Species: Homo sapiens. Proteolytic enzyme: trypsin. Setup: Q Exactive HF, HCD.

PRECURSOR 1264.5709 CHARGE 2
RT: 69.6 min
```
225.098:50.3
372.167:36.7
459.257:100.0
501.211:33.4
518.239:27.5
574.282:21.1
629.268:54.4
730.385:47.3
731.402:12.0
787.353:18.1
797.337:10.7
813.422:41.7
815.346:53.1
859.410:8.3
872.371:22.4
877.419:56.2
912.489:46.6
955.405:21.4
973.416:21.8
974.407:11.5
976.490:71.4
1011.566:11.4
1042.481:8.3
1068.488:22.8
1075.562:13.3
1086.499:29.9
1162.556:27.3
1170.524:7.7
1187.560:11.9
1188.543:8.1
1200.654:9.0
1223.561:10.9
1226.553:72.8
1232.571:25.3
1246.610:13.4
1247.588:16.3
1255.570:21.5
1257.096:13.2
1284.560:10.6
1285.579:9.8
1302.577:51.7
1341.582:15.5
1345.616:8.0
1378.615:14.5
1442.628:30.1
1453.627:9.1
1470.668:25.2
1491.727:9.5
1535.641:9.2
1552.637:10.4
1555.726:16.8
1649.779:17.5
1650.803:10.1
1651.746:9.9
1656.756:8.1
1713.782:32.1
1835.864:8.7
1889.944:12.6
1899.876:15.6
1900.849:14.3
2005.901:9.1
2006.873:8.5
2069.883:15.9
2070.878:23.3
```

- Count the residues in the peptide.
  Length: 21 residues.

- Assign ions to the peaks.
  459.257: y4, 574.282: y5 +D, 730.385: y6 +R, 877.419: y7 +M(ox), 976.490: y8 +V, 1075.562: y9 +V, 1226.553: y10 +C(triox), 1341.582: y11 +D, 1442.628: y12 +T, 1555.726: y13 +L, 1656.756: y14 +T, 1713.782: y15 +G, 1899.876: y16 +W, 225.098: b2 +SH, 372.167: b3 +F, 501.211: b4 +E, 629.268: b5 +Q, 815.346: b6 +W, 872.371: b7 +G, 973.416: b8 +T, 1086.499: b9 +L, 1187.560: b10 +T, 1302.577: b11 +D, 1552.637: b13 +C(triox)V, 2069.883: b17, 813.422: y7-CH4SO, 859.410: y7-H2O, 912.489: y8-CH4SO, 1011.566: y9-CH4SO, 1162.556: y10-CH4SO, 1649.779: y15-CH4SO, 1835.864: y16-CH4SO, 797.337: b6-H2O, 955.405: b8-H2O, 1068.488: b9-H2O, 1170.524: b10-NH3, 1284.560: b11-H2O, 787.353: a6, 1232.571: precursor-CH4SO^2, 1255.570: precursor-H2O^2, 518.239: internal VM(ox)RD, 2070.878: b17 iso1

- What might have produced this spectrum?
  SHFEQWGTLTDC(triox)VVM(ox)RDPNTK
Confidence in the match: 90%

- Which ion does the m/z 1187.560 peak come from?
  m/z: 1187.560 | Ion: b10 | Description: the first 10 residues (SHFEQWGTLT), charge 1+

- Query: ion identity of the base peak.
  The peak at m/z 459.257 belongs to y4, i.e. the last 4 residues (PNTK), charge 1+.

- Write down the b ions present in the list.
  b2, b3, b4, b5, b6, b7, b8, b9, b10, b11, b13 and b17.

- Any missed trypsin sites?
  1, namely after R16.